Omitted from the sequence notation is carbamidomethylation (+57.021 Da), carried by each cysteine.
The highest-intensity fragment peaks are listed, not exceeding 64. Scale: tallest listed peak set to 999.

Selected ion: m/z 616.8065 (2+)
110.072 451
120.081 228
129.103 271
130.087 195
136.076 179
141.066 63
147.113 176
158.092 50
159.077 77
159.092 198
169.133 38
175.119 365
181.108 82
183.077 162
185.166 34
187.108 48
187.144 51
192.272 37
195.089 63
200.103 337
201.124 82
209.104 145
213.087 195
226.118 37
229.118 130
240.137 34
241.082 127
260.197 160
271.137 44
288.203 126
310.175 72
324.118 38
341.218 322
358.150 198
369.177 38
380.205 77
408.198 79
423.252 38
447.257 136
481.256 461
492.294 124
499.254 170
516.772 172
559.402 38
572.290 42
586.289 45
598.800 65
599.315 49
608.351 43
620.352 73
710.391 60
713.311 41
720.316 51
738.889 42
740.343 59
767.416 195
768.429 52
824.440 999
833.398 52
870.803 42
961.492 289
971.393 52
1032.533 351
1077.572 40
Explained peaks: y1 175.12 | y2 288.20 | y4 492.29 | y5 620.35 | y6 767.42 | y7 824.44 | y8 961.49 | y8 2+ 481.26 | y9 1032.53 | y9 2+ 516.77 | b2 200.10 | b3 271.14 | b4 408.20 | b7 740.34 | y1-NH3 158.09 | y10-NH3 2+ 572.29 | b2-NH3 183.08 | a4 380.21 | internal AH-CO 181.11 | internal HG 195.09 | internal AH 209.10 | imm. H 110.07 | imm. F 120.08
Peptide: AQAHGFQGFLR as its M+1 isotope
Reliability: 90%
Chemical formula: C56H82N18O14
Explained intensity: 57%
Bond coverage: 8 of 10
Protein's organism: Homo sapiens
Neutral mass: 1231.598 Da (M+1 peak)

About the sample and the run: The sample analysed here came from Homo sapiens. Which fragmentation method? HCD.